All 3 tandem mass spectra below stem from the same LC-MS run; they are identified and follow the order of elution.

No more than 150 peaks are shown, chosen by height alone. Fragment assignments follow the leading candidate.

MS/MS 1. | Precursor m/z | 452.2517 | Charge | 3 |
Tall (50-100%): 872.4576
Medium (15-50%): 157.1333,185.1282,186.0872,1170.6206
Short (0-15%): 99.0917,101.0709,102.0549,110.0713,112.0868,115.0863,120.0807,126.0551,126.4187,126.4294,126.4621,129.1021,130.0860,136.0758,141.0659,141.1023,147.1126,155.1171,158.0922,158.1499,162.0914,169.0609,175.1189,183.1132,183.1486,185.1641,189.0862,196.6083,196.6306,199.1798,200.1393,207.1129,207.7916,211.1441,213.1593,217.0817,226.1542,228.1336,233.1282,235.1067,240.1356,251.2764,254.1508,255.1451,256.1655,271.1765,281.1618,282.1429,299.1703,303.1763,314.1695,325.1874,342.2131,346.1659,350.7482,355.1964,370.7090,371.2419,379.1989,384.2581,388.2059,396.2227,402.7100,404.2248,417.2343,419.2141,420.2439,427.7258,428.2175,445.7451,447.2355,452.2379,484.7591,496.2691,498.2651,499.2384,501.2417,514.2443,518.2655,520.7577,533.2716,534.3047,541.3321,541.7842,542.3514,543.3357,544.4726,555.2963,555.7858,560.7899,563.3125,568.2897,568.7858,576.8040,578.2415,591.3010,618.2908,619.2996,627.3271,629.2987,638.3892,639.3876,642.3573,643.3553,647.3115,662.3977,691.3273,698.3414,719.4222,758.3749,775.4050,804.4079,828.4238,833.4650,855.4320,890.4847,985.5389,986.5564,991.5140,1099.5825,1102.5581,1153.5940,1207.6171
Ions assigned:
175.1189 → y1+ +R
303.1763 → y2+ +Q
404.2248 → y3+ +T
518.2655 → y4+ +N
647.3115 → y5+ +E
775.4050 → y6+ +K
388.2059 → y6++
872.4576 → y7+ +P
985.5389 → y8+ +L
1099.5825 → y9+ +N
1170.6206 → y10+ +A
642.3573 → y11++ +L
185.1282 → b2+ +AL
256.1655 → b3+ +A
158.0922 → y1-NH3+
501.2417 → y4-NH3+
629.2987 → y5-H2O+
758.3749 → y6-NH3+
379.1989 → y6-H2O++
855.4320 → y7-NH3+
427.7258 → y7-H2O++
428.2175 → y7-NH3++
484.7591 → y8-NH3++
541.7842 → y9-NH3++
1153.5940 → y10-NH3+
576.8040 → y10-H2O++
563.3125 → b6-NH3+
157.1333 → a2+
183.1486 → LP-CO internal
186.0872 → AN internal
211.1441 → LP internal
226.1542 → PK internal
228.1336 → NL internal
299.1703 → LAN internal
325.1874 → NLP internal
355.1964 → PKE internal
396.2227 → ANLP internal
698.3414 → PKENTQ internal
101.0709 → Imm-Q
102.0549 → Imm-E
112.0868 → Imm-R-NH3
First choice: ALANLPKENTQR
Probability correct: 99%
Chemical formula: C57H99N19O19
Monoisotopic mass: 1353.7365 Da
Residues the ladder does not order: none
Apparently also in the isolation window: KAAAM(+15.99)EPPPPSLK, 3+, precursor 451.58. Ions: y1+ 147.1126, b2+ 200.1393, b3+ 271.1765, b4+ 342.2131, y5+ 541.3321, b6+ 618.2908, y6+ 638.3892

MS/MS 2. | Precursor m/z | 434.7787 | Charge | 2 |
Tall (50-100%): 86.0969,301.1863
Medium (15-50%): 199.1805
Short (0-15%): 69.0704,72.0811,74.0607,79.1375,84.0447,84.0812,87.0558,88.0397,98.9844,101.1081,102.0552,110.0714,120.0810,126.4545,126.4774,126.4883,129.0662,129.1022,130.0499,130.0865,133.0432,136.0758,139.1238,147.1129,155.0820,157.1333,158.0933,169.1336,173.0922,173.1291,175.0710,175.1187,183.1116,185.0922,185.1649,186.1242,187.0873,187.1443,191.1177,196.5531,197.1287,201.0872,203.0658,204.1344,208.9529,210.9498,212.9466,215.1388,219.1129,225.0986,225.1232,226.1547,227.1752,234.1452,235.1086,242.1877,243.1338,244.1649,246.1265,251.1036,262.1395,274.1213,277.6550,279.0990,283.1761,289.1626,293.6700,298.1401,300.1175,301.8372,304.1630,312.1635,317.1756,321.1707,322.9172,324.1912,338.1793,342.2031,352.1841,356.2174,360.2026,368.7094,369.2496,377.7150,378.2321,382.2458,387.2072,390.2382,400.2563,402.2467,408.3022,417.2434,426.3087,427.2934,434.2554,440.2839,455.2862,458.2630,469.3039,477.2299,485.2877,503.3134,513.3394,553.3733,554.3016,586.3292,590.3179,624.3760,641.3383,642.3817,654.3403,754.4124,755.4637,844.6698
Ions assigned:
147.1129 → y1+ +K
204.1344 → y2+ +G
301.1863 → y3+ +P
400.2563 → y4+ +V
513.3394 → y5+ +I
642.3817 → y6+ +E
755.4637 → y7+ +L
378.2321 → y7++
227.1752 → b2+ +IL
356.2174 → b3+ +E
469.3039 → b4+ +I
129.1022 → y1-H2O+
130.0865 → y1-NH3+
186.1242 → y2-H2O+
283.1761 → y3-H2O+
382.2458 → y4-H2O+
624.3760 → y6-H2O+
199.1805 → a2+
155.0820 → PG internal
169.1336 → VP-CO internal
197.1287 → VP internal
215.1388 → LE-CO internal
225.1232 → LE-H2O internal
243.1338 → LE internal
324.1912 → EIV-H2O internal
342.2031 → EIV internal
455.2862 → LEIV internal
72.0811 → Imm-V
84.0447 → Imm-E-H2O
84.0812 → Imm-K-NH3
86.0969 → Imm-L/I
101.1081 → Imm-K
102.0552 → Imm-E
First choice: ILEIVPGK
Probability correct: 99%
Chemical formula: C41H73N9O11
Monoisotopic mass: 867.5430 Da
Residues the ladder does not order: none
Apparently also in the isolation window: ALKLENAELLSHLER, 4+, precursor 434.75. Ions: y1+ 175.1187, y2+ 304.1630, y3+ 417.2434, b4+ 426.3087, y4+ 554.3016, y5+ 641.3383

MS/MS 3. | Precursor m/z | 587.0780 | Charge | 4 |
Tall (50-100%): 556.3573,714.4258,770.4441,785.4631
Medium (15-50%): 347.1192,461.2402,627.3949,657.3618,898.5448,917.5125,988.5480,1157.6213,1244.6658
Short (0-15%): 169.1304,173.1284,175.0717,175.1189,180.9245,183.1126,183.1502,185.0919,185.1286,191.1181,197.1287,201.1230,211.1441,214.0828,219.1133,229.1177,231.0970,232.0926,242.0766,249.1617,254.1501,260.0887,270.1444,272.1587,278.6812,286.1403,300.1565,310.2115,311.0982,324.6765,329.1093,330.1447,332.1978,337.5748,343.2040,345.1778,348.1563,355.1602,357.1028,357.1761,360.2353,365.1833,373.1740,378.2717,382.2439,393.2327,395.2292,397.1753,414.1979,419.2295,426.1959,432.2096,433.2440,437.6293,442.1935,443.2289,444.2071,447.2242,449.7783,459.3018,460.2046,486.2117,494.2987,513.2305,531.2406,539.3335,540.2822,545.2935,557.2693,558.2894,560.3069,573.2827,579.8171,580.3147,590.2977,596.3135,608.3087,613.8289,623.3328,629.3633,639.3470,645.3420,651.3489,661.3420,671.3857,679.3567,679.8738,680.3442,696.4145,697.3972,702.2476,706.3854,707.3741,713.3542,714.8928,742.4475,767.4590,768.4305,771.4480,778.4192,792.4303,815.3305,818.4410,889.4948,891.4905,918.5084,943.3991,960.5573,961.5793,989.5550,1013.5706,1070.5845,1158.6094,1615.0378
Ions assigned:
175.1189 → y1+ +R
360.2353 → y3+ +GK
459.3018 → y4+ +V
556.3573 → y5+ +P
278.6812 → y5++
627.3949 → y6+ +A
714.4258 → y7+ +S
785.4631 → y8+ +A
393.2327 → y8++
898.5448 → y9+ +I
449.7783 → y9++
1013.5706 → y10+ +D
1070.5845 → y11+ +G
1157.6213 → y12+ +S
1244.6658 → y13+ +S
714.8928 → y15++ +AL
679.3567 → y20+++
197.1287 → b2+ +VP
310.2115 → b3+ +I
494.2987 → b5+ +PS
657.3618 → b6+ +Y
770.4441 → b7+ +L
917.5125 → b8+ +F
988.5480 → b9+ +A
343.2040 → y3-NH3+
539.3335 → y5-NH3+
696.4145 → y7-H2O+
697.3972 → y7-NH3+
767.4590 → y8-H2O+
768.4305 → y8-NH3+
613.8289 → y13-H2O++
706.3854 → y15-NH3++
639.3470 → b6-H2O+
169.1304 → a2+
629.3633 → a6+
742.4475 → a7+
960.5573 → a9+
173.1284 → LS-CO internal
175.0717 → SS internal
183.1126 → LS-H2O internal
183.1502 → PI-CO internal
185.0919 → PS internal
185.1286 → AL internal
191.1181 → FA-CO internal
201.1230 → LS internal
211.1441 → PI internal
214.0828 → SSG-H2O internal
219.1133 → FA internal
229.1177 → DI internal
232.0926 → SSG internal
242.0766 → SGD-H2O internal
254.1501 → PVG internal
260.0887 → SGD internal
272.1587 → ALS internal
286.1403 → GDI internal
300.1565 → DIA internal
330.1447 → PSY-H2O internal
332.1978 → LFA internal
345.1778 → LSSG internal
347.1192 → SSGD internal
348.1563 → PSY internal
357.1761 → GDIA internal
373.1740 → SGDI internal
382.2439 → PVGK internal
395.2292 → PIPS internal
419.2295 → FALS internal
461.2402 → IPSY internal
558.2894 → PIPSY internal
608.3087 → PSYLF internal
771.4480 → b7+ iso1
918.5084 → b8+ iso1
989.5550 → b9+ iso1
First choice: VPIPSYLFALSSGDIASAPVGKR
Probability correct: 99%
Chemical formula: C108H173N27O31
Monoisotopic mass: 2344.2791 Da
Residues the ladder does not order: V1-P2, P4-S5, G21-K22

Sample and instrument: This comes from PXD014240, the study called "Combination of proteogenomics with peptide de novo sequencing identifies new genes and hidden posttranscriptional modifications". The specimen is from Sordaria macrospora. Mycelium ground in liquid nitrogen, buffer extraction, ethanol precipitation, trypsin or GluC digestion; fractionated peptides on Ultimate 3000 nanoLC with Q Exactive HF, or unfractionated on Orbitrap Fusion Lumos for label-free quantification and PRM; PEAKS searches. Sample details: strain: R19027 (wild type); genotype: wild type; genome: PRJNA391581; material: mycelium; time: 7 days; medium: BMM liquid medium; method: trypsin digestion, pH 8. Digestion enzyme: trypsin.